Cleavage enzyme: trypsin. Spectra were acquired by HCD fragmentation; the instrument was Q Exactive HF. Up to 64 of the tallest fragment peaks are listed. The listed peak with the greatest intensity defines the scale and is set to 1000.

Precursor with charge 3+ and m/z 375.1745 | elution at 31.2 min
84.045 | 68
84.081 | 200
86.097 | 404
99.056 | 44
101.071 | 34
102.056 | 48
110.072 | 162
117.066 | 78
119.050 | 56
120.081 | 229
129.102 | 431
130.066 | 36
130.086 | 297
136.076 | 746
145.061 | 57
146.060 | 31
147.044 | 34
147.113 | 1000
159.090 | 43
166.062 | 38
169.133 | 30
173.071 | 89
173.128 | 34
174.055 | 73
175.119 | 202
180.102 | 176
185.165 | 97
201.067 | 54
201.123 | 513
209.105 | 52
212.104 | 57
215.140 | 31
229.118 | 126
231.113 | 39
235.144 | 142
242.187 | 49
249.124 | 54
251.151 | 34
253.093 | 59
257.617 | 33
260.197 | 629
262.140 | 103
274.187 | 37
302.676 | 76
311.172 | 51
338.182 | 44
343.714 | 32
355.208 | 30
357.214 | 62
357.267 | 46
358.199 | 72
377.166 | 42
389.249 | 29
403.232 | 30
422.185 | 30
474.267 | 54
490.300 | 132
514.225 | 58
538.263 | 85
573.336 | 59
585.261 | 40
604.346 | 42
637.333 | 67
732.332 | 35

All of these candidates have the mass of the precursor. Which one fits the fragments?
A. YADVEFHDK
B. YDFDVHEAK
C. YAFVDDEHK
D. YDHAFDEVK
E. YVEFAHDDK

E, YVEFAHDDK. Matched b and y ions per candidate: 2 for A, 1 for B, 1 for C, 1 for D and 7 for E.

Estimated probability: 99%
Fragment ions: y1 (147.113), y2 (262.140), y3 (377.166), y4 (514.225), y4 2+ (257.617), y5 (585.261), y6 (732.332), y1-H2O (129.102), y1-NH3 (130.086), y7-H2O 2+ (422.185), a2 (235.144), immonium E-H2O (84.045), immonium K-NH3 (84.081), immonium E (102.056), immonium H (110.072), immonium F (120.081), immonium Y (136.076)